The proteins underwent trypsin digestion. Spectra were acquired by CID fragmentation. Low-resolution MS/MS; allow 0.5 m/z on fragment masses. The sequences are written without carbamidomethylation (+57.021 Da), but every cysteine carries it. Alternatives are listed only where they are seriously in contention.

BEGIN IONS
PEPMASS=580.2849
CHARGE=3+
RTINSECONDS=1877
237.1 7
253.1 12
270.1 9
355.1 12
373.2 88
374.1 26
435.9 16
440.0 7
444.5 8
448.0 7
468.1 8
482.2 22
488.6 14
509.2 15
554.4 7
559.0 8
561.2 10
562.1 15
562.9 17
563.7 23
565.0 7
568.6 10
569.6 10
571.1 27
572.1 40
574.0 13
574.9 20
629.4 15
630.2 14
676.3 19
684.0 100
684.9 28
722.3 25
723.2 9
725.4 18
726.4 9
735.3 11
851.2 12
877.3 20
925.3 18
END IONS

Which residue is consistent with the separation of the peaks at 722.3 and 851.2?
The interval measures 128.9 and matches glutamate (E), residue mass 129.0.

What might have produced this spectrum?
LRPDDKYEFSDPTR (0.99)

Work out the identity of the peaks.
373.2: y3, 722.3: y6, 851.2: y7, 572.1: y9 2+, 629.4: y10 2+, 735.3: y12 2+, 270.1: b2, 482.2: b4, 725.4: b6, 509.2: b8 2+, 684.0: b11 2+, 562.9: y9-H2O 2+, 253.1: b2-NH3, 435.9: b7-H2O 2+, 374.1: y3 13C, 723.2: y6 13C, 726.4: b6 13C